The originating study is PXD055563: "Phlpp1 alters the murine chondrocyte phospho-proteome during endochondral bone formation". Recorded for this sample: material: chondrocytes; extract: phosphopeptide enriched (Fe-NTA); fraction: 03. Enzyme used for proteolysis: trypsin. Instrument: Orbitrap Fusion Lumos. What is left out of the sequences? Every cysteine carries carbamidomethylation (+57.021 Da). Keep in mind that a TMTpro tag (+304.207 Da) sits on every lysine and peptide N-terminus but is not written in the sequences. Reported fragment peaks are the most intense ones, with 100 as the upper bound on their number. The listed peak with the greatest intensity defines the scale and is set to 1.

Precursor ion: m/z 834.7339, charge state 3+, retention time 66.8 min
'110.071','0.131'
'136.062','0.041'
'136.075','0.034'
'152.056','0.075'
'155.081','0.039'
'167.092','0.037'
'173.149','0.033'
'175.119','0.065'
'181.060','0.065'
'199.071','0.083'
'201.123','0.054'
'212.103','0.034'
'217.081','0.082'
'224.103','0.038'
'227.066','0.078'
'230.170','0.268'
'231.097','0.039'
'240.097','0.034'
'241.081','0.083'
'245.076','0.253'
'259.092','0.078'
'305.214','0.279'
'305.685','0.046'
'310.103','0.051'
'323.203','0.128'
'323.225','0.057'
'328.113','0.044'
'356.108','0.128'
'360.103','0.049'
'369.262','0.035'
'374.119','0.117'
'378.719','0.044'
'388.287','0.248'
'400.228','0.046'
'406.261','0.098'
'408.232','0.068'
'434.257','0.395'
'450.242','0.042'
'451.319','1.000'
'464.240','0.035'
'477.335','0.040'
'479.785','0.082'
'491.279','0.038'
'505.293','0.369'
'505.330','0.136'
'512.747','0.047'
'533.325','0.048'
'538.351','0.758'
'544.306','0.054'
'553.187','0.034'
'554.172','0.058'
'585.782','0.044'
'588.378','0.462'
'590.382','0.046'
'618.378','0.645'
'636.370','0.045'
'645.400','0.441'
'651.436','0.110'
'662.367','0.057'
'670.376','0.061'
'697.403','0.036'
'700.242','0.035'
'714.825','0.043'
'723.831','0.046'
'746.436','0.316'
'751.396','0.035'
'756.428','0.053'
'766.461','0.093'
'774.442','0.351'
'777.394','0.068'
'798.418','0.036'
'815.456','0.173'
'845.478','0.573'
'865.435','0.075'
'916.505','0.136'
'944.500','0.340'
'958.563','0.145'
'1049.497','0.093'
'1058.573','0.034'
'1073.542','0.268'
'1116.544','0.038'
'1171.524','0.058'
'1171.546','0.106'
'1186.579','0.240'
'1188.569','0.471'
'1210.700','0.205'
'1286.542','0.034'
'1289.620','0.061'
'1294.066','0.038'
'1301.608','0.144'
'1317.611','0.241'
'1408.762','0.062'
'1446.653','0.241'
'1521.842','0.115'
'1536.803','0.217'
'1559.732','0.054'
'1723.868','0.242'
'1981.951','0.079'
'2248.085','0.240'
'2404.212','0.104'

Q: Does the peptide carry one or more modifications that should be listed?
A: Yes. On the peptide: phosphorylation on S5.

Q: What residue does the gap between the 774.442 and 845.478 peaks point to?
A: The gap comes to 71.036. The residue that fits is alanine (A), residue mass 71.037.

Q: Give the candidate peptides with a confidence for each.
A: EALQS(+79.97)EEDEEIAEGHK
Chance of being right: 99%

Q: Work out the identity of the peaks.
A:
- immonium H, 110.071
- internal ED-28, 217.081
- internal ED-18, 227.066
- internal EE-28, 231.097
- internal EE-18, 241.081
- internal ED, 245.076
- internal EE, 259.092
- whole tag, 305.214
- y3^2, 323.203
- internal EED-18, 356.108
- internal EED, 374.119
- y4-18^2, 378.719
- a1, 406.261
- b1, 434.257
- y1, 451.319
- y6^2, 479.785
- b2, 505.293
- y7^2, 544.306
- y2, 588.378
- a3, 590.382
- b3, 618.378
- y3, 645.400
- b4, 746.436
- y4-18, 756.428
- y4, 774.442
- b5-98, 815.456
- y5, 845.478
- b6-98, 944.500
- y6, 958.563
- b7-98, 1073.542
- b7, 1171.524
- b8-98, 1188.569
- b8, 1286.542
- b9-98, 1317.611
- b10-98, 1446.653
- b11-98, 1559.732

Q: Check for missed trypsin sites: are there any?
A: Missed cleavages: none.

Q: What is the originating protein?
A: Extracellular matrix protein 2 (Ecm2, Q5FW85), residues 181 to 196.